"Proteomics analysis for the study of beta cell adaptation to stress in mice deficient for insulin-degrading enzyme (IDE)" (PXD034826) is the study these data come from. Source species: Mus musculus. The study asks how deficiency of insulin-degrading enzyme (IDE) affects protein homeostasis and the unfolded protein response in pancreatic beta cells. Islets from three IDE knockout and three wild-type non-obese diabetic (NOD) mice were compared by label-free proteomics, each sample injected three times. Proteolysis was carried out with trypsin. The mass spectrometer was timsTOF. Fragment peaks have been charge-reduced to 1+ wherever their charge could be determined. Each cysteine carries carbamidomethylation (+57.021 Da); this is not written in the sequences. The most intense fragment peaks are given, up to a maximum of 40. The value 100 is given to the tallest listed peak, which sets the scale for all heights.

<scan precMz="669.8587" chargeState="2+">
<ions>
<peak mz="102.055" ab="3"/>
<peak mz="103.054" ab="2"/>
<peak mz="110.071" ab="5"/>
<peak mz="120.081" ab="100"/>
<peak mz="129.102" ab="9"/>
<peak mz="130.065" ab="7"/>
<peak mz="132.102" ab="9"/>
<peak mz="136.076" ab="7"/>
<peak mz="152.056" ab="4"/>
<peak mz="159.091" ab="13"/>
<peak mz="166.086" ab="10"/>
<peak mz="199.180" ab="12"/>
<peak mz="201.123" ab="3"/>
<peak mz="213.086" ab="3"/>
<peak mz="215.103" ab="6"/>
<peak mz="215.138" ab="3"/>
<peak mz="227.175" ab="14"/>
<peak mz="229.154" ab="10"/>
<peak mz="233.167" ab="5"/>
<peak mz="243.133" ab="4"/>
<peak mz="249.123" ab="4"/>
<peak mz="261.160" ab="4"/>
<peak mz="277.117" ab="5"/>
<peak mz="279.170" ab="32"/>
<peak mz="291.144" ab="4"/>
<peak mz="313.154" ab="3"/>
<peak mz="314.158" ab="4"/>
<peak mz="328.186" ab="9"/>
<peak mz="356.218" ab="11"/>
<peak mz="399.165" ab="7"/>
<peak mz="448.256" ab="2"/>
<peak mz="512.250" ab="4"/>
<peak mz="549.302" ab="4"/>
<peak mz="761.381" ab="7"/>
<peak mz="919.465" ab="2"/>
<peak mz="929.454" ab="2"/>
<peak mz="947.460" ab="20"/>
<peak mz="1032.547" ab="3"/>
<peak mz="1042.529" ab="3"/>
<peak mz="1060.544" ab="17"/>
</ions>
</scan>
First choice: KVGYTPDWIFL
Match confidence: high
Other candidates: nothing close
Precursor mass error: +0.7 ppm; Observed mass: 1337.703 Da; Peptide ends: one end was not made by the enzyme; Order not fixed by the main ion series: K1-Y4, P6-D7
Assigned peaks:
immonium F 120.081
y1+ 132.102
immonium Y 136.076
immonium W 159.091
internal PD 213.086
y2-H2O+ 261.160
y2+ 279.170
internal PDW 399.165
b4+ 448.256
internal PDWI 512.250
b5+ 549.302
b7+ 761.381
a8+ 919.465
b8-H2O+ 929.454
b8+ 947.460
a9+ 1032.547
b9-H2O+ 1042.529
b9+ 1060.544